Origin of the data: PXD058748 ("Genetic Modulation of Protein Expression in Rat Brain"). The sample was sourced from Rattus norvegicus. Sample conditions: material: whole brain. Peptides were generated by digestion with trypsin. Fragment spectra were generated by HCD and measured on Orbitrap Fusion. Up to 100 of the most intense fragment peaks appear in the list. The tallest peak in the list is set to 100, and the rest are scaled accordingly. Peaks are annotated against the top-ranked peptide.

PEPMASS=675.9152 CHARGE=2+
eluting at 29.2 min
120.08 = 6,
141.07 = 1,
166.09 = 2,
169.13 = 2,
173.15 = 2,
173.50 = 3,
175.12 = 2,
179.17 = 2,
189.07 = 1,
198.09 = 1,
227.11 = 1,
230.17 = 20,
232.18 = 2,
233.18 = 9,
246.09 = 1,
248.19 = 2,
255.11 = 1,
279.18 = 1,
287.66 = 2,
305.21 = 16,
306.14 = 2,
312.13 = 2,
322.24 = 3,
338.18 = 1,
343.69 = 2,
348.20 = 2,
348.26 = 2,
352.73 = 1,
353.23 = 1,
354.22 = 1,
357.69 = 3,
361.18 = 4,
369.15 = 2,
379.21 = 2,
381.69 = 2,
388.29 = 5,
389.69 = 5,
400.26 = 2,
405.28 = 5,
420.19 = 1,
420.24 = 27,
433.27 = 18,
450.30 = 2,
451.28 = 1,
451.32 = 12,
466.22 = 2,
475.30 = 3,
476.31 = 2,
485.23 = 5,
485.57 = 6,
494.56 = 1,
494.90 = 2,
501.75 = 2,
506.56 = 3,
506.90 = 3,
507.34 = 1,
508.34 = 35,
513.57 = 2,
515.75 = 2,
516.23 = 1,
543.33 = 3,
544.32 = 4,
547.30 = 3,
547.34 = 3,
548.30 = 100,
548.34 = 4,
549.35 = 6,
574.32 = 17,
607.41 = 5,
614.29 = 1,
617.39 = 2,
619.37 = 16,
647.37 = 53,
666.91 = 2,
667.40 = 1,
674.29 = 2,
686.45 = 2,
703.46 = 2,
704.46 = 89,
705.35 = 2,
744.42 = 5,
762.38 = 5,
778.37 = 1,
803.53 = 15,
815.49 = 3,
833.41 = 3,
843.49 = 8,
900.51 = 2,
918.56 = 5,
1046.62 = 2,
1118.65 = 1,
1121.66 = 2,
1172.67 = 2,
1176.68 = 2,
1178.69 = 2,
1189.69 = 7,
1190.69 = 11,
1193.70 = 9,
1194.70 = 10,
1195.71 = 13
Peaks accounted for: 451.32 is y1, 508.34 is y2, 607.41 is y3, 704.46 is y4, 352.73 is y4(2+), 803.53 is y5, 918.56 is y6, 433.27 is b1, 548.30 is b2, 647.37 is b3, 744.42 is b4, 843.49 is b5, 900.51 is b6, 686.45 is y4-H2O, 405.28 is a1, 619.37 is a3, 815.49 is a5, 666.91 is p-H2O(2+), 667.40 is p-NH3(2+), 305.21 is cleaved tag
Ranking:
1. [TMTpro]-QDVPVGK[TMTpro] [high, 99%]
Molecular formula: C48[13C]14H105N11[15N]4O17
Calculated mass: 1349.8164 Da
Intensity explained: 58%
Bonds covered: 6 of 6
From protein: Protocadherin Fat 2 (Fat2, O88277)
Protein positions: 575-581
Neutral mass: 1349.816 Da
Residues whose order the peaks leave open: none